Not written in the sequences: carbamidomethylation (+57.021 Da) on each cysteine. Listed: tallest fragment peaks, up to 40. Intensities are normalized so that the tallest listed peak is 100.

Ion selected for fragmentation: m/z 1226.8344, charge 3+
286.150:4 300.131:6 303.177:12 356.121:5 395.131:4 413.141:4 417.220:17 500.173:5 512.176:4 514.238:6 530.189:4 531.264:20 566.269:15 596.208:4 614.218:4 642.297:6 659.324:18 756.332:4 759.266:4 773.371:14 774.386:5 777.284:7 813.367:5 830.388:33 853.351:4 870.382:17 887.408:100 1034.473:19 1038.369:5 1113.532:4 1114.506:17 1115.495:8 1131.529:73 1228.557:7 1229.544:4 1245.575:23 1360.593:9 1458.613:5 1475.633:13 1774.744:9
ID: N[+0.9840]GGGSGSGGYNEGNSGGGQYFGGGQNDNPFGGNQNNQR
Probability: 60%
Competing matches: NGGGSGSGGYNEGNSGGGQYFGGGQN[+0.9840]DNPFGGNQNNQR, probability 25%
Positional isomers that this scan does not fully resolve.
Taxon: Bacillus subtilis
Peak identities for the first candidate: 286.150 (y2-17), 300.131 (int GQN), 303.177 (y2), 356.121 (b5-18), 413.141 (b6-18), 417.220 (y3), 500.173 (b7-18), 514.238 (y4-17), 531.264 (y4), 566.269 (y10^2), 614.218 (b9-18), 642.297 (y5-17), 659.324 (y5), 756.332 (y6-17), 773.371 (y6), 777.284 (b10-18), 813.367 (y7-17), 830.388 (y7), 870.382 (y8-17), 887.408 (y8), 1034.473 (y9), 1038.369 (b12), 1114.506 (y10-17), 1131.529 (y10), 1228.557 (y11-17), 1245.575 (y11), 1360.593 (y12)

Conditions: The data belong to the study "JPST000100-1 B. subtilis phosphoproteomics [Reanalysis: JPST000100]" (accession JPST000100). Sample species: Bacillus subtilis. Experimental condition: extract: phosphopeptide enrichment. For digestion, trypsin was used. The instrument was TripleTOF 5600.